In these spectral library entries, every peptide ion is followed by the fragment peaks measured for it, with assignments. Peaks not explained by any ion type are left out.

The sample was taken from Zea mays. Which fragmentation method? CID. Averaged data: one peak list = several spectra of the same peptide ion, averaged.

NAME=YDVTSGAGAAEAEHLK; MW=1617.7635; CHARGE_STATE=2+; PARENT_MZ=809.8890
     peak_mz    INTENSITY          ion
======================================
     279.101           39           b2
     288.151           15      int VTS
     378.158           56           b3
     397.250           28           y3
     461.191           28       b4-H2O
     479.212           88           b4
     566.232           22           b5
     597.337           20           y5
     661.833           37    y14-H2O^2
     670.833           25        y14^2
     726.379           23           y6
     797.403           86           y7
     868.448           80           y8
     925.456           11           y9
     996.518           36          y10
    1053.499          100          y11
    1140.559           45          y12
    1141.556           60        y12+i
    1241.599           24          y13
Reliability: 0.99

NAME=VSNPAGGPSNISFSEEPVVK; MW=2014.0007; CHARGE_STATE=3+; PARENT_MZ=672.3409
     peak_mz    INTENSITY          ion
======================================
     301.142            8           b3
     442.299           17           y4
     469.237           12           b5
     526.250            8           b6
     571.342           14           y5
     572.336            6         y5+i
     583.276           12           b7
     682.374            6       y6-H2O
     700.381           30           y6
     716.858            6        y13^2
     717.358            8      y13^2+i
     769.408            7       y7-H2O
     787.410          100           y7
     857.924           21        y17^2
     863.395           12      b10-H2O
     864.383           10      b10-NH3
     865.375            5    b10-NH3+i
     881.403           55          b10
     934.476           55           y8
     994.486           15          b11
    1021.508           90           y9
    1063.486           12      b12-H2O
Reliability: 0.99

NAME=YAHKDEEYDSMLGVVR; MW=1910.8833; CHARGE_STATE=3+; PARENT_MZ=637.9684
     peak_mz    INTENSITY          ion
======================================
     372.160            8           b3
     373.249            8           y3
     430.270           89           y4
     437.183            8         b7^2
     518.714           12         b8^2
     543.352          100           y5
     576.227           32         b9^2
     610.737           20    b10-H2O^2
     615.278            6           b5
     619.742           35        b10^2
     631.957           10   prec-H2O^3
     674.391           42           y6
     676.258           12    b11-H2O^2
     685.262           15        b11^2
     741.802            8        b12^2
     744.320            8           b6
     761.422           60           y7
     770.857            6        y13^2
     839.387           13        y14^2
     858.437            6       y8-H2O
     873.361           24           b7
     876.448           44           y8
    1036.423            8           b8
    1039.509            8           y9
    1151.448            8           b9
    1238.479            8          b10
Reliability: 0.99